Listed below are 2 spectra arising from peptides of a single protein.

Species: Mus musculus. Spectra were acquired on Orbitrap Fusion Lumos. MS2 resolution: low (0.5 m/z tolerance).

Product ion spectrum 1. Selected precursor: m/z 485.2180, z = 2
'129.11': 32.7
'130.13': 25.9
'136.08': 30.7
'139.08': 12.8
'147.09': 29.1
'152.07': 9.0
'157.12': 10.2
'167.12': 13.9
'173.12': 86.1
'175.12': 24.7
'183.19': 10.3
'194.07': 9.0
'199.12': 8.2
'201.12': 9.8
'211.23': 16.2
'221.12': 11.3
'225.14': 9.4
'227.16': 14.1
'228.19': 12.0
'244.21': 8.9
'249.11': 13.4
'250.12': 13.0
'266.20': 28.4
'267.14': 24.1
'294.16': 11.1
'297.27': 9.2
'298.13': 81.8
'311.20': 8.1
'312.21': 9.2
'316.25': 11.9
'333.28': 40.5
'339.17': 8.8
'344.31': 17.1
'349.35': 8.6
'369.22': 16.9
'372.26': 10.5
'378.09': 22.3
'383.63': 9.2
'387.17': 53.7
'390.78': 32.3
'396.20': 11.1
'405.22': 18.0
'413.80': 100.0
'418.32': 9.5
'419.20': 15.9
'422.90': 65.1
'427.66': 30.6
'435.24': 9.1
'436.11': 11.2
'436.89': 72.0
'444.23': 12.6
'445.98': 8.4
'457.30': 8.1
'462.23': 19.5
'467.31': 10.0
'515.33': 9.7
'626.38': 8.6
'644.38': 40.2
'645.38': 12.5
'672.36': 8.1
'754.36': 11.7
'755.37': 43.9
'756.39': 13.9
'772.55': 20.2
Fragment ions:
  147.09 y1 +K
  333.28 y3 +GE
  462.23 y4 +E
  129.11 y1-H2O
  644.38 y6-H3PO4
  211.23 b2-NH3
  297.27 b3-H3PO4
  378.09 b3-NH3
  645.38 y6-H3PO4 isotope
Shortlist:
- VQS(ph)LEGEK - confident, 99%

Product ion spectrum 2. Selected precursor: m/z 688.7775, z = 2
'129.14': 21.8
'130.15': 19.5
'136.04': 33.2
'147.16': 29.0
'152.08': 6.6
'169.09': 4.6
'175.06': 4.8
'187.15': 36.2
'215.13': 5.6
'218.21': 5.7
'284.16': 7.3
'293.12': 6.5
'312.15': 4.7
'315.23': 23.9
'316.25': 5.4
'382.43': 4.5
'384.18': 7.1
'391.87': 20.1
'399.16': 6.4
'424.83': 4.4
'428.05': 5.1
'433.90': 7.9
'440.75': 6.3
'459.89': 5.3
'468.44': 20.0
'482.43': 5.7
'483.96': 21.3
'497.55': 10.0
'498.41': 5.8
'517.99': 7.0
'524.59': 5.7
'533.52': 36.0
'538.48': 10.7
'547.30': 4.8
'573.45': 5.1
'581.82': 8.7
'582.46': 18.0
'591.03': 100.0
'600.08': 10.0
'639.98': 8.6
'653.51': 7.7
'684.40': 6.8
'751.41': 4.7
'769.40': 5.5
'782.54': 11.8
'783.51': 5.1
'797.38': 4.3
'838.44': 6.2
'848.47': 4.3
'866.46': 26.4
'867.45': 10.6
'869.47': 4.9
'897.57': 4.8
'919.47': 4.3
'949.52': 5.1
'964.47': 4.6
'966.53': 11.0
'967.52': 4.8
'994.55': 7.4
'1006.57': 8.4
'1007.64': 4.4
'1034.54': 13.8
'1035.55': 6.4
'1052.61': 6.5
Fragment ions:
  147.16 y1 +K
  218.21 y2 +A
  315.23 y3 +P
  482.43 y4 +S(ph)
  751.41 y6 +RL
  581.82 y9^2 +S(ph)DE
  215.13 b2 +DV
  129.14 y1-H2O
  384.18 y4-H3PO4
  497.55 y5-H3PO4
  653.51 y6-H3PO4
  897.57 y8-H3PO4
  284.16 b3-H3PO4
  399.16 b4-H3PO4
  684.40 b6-H3PO4
  797.38 b7-H3PO4
  964.47 b8-H3PO4
  187.15 a2
  1034.54 a8
  391.87 y7-H3PO4^2 or b6^2
  782.54 y7-H3PO4 or b6
  639.98 parent-H3PO4^2
Shortlist:
- DVS(ph)DERLS(ph)PAK - confident, 99%

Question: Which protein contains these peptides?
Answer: Microtubule-associated protein 1B (Map1b, P14873).